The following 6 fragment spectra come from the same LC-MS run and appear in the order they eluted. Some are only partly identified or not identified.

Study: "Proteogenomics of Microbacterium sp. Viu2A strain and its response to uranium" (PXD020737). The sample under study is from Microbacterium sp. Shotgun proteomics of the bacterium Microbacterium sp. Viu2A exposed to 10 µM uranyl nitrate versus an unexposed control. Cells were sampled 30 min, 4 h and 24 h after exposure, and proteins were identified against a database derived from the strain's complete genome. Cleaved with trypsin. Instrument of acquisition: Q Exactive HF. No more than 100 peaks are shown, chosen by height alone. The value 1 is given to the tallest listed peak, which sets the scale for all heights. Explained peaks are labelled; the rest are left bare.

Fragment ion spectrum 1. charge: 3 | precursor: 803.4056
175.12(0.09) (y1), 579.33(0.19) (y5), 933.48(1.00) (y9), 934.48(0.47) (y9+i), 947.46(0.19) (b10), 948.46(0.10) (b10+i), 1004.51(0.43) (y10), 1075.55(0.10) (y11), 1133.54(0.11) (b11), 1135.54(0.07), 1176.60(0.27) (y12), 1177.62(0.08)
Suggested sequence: GVEHGPTPTAWVTAAPAADFSAVR
ID confidence: very likely
Alternatives: none
Bond coverage: 8 of 23; Order not fixed by the main ion series: G1-A10, P16-D19, F20-V23

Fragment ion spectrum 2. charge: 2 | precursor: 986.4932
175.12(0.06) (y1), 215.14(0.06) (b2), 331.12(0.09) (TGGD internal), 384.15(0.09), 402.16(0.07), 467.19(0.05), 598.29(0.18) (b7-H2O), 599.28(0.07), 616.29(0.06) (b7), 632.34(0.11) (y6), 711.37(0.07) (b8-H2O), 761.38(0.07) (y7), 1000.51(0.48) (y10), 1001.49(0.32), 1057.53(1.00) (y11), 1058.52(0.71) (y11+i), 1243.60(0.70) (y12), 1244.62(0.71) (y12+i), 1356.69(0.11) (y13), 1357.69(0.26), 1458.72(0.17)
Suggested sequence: ITGGDATLWGPAAEAEASVR
ID confidence: very likely
Alternatives: none
Bond coverage: 8 of 19; Order not fixed by the main ion series: I1-T2, G3-T7, P11-A13, A15-V19

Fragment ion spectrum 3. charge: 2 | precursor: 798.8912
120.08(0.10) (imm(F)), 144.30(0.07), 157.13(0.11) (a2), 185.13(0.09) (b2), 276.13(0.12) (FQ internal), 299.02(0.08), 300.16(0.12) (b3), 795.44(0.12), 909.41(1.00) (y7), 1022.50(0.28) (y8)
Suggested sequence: IADFQLPYMDEVR
ID confidence: very likely
Alternatives: none
Bond coverage: 4 of 12; Order not fixed by the main ion series: I1-A2, F4-Q5, P7-R13

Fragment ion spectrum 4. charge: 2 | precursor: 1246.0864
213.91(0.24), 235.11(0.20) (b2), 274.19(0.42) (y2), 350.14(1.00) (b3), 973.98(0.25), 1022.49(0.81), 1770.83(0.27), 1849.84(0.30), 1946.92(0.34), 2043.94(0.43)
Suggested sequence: SFDVPPPVLDDESEFSQVNDVR
ID confidence: toss-up
Alternatives: none

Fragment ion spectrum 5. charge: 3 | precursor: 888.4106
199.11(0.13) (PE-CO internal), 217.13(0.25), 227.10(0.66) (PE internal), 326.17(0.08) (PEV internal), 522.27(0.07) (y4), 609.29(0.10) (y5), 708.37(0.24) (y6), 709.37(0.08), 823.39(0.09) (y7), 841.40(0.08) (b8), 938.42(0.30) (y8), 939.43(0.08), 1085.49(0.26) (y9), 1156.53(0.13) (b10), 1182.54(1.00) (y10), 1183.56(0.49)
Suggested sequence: IAVDPEESWEPEVPFDDVSAFER
ID confidence: very likely
Alternatives: none
Bond coverage: 9 of 22; Order not fixed by the main ion series: I1-S8, W9-E10, P11-V13, A20-R23

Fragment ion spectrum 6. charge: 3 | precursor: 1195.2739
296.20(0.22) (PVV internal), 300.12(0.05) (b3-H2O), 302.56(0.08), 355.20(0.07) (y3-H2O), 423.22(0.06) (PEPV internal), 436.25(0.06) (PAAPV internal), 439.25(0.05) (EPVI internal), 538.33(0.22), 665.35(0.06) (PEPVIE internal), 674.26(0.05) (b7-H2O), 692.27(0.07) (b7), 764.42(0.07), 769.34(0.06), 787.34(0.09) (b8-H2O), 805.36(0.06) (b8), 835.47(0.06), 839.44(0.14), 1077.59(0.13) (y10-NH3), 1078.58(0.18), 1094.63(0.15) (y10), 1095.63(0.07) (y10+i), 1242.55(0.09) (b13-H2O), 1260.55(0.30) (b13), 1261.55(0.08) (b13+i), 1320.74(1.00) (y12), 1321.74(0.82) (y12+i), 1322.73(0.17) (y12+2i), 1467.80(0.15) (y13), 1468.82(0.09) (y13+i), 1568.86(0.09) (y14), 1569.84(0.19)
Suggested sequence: DTTTGDTLTDPAAPVVLESMTFPEPVIEVAIEPK
ID confidence: toss-up
Alternatives: none